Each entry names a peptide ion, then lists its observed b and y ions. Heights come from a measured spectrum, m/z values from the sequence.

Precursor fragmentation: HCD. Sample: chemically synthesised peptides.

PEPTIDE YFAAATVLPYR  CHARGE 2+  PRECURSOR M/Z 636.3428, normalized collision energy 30
175.119 : 9 <y1>;
311.139 : 61 <b2>;
382.176 : 45 <b3>;
435.235 : 31 <y3>;
453.213 : 9 <b4>;
524.250 : 3 <b5>;
548.319 : 30 <y4>;
625.298 : 1 <b6>;
647.388 : 26 <y5>;
748.435 : 58 <y6>;
819.472 : 61 <y7>;
890.509 : 54 <y8>;
961.547 : 100 <y9>;
1108.615 : 7 <y10>

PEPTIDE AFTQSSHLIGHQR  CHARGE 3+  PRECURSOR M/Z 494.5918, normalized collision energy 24
219.113 : 16 <b2>;
320.160 : 3 <b3>;
362.217 : 1 <y6++>;
430.746 : 2 <y7++>;
440.236 : 1 <y3>;
474.262 : 3 <y8++>;
497.258 : 9 <y4>;
517.778 : 16 <y9++>;
581.807 : 14 <y10++>;
610.342 : 5 <y5>;
632.331 : 100 <y11++>;
654.328 : 1 <b12++>;
705.865 : 6 <y12++>;
723.426 : 2 <y6>

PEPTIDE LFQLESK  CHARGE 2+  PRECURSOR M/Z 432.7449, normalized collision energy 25
147.113 : 3 <y1>;
234.145 : 20 <y2>;
261.160 : 30 <b2>;
302.669 : 3 <y5++>;
363.187 : 9 <y3>;
376.203 : 10 <y6++>;
389.218 : 9 <b3>;
476.271 : 28 <y4>;
502.302 : 1 <b4>;
604.330 : 100 <y5>;
751.398 : 57 <y6>

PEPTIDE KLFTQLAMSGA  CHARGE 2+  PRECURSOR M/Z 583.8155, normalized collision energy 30
147.076 : 78 <y2>;
234.108 : 89 <y3>;
242.186 : 6 <b2>;
309.684 : 4 <b5++>;
365.149 : 22 <y4>;
366.226 : 11 <b6++>;
389.255 : 10 <b3>;
401.745 : 21 <b7++>;
436.186 : 8 <y5>;
510.781 : 9 <b9++>;
549.270 : 7 <y6>;
618.361 : 22 <b5>;
677.329 : 2 <y7>;
731.445 : 40 <b6>;
802.482 : 100 <b7>;
933.523 : 65 <b8>;
1020.555 : 28 <b9>;
1077.576 : 7 <b10>

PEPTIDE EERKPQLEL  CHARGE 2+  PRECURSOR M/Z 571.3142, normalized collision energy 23
261.145 : 2 <y2>;
374.229 : 5 <y3>;
415.194 : 7 <b3>;
441.246 : 37 <b7++>;
442.272 : 23 <y7++>;
505.767 : 100 <b8++>;
506.793 : 47 <y8++>;
543.289 : 16 <b4>;
599.340 : 19 <y5>;
768.400 : 12 <b6>;
881.484 : 16 <b7>

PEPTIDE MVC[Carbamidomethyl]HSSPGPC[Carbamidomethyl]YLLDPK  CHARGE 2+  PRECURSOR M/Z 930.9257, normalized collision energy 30
147.113 : 9 <y1>;
231.116 : 2 <b2>;
244.166 : 100 <y2>;
359.193 : 6 <y3>;
391.147 : 9 <b3>;
472.277 : 2 <y4>;
528.206 : 10 <b4>;
557.217 : 2 <b10++>;
585.361 : 2 <y5>;
615.238 : 13 <b5>;
638.749 : 2 <b11++>;
702.270 : 11 <b6>;
735.856 : 6 <y13++>;
815.871 : 7 <y14++>;
856.344 : 6 <b8>;
1062.529 : 2 <y9>;
1113.427 : 2 <b10>;
1159.582 : 27 <y10>;
1246.614 : 9 <y11>;
1276.491 : 3 <b11>;
1333.646 : 8 <y12>;
1389.575 : 5 <b12>;
1502.659 : 5 <b13>;
1617.686 : 24 <b14>

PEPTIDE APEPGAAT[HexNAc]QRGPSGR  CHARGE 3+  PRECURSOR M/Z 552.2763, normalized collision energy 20
169.097 : 12 <b2>;
298.140 : 30 <b3>;
531.270 : 2 <y8++>;
566.789 : 1 <y9++>;
630.818 : 4 <y11++>;
679.345 : 100 <y12++>;
743.866 : 29 <y13++>;
792.392 : 3 <y14++>